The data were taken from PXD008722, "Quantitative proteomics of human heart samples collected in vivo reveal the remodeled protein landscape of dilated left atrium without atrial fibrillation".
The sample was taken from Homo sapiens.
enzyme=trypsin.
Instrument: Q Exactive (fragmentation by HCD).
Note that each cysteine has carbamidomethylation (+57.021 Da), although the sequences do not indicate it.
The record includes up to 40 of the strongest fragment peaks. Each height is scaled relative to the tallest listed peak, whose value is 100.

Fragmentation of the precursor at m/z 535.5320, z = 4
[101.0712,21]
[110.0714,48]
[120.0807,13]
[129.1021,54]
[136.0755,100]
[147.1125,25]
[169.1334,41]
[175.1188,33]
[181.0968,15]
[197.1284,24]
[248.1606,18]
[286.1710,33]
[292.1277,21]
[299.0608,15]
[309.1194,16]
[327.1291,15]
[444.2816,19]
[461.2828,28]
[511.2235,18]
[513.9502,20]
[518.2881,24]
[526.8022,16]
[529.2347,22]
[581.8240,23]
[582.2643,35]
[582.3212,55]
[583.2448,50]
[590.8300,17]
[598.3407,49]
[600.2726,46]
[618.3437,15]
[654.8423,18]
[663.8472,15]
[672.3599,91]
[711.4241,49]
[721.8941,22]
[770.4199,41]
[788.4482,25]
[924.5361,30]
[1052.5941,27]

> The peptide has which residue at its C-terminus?
Arginine (R)

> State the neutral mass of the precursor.
Applying (m/z − 1.00728) × 4 yields 2138.099 Da.

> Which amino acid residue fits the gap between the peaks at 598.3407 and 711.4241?
The interval measures 113.0834 and matches leucine or isoleucine (L/I), residue mass 113.0841.

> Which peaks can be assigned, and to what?
175.1188	y1 +R
461.2828	y4 +TGK
598.3407	y5 +H
711.4241	y6 +L
924.5361	y8 +NV
1052.5941	y9 +Q
526.8022	y9++
590.8300	y10++ +Q
672.3599	y11++ +Y
721.8941	y12++ +V
770.4199	y13++ +P
513.9502	y13+++
529.2347	b5
600.2726	b6 +A
518.2881	y9-NH3++
581.8240	y10-H2O++
582.3212	y10-NH3++
663.8472	y11-NH3++
327.1291	b3-NH3
511.2235	b5-H2O
582.2643	b6-H2O
583.2448	b6-NH3
101.0712	a1
169.1334	internal PV-CO
197.1284	internal PV
292.1277	internal YQ
110.0714	imm H
136.0755	imm Y

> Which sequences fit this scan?
1. QSQANAPVYQQNVLHTGKR (confidence 99%)

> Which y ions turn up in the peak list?
y1, y4, y5, y6, y8, y9, y10, y11, y12 and y13.

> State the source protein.
Serine/threonine-protein kinase WNK2 (WNK2, Q9Y3S1), residues 1293 to 1311.

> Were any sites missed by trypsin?
missed=1; after K18.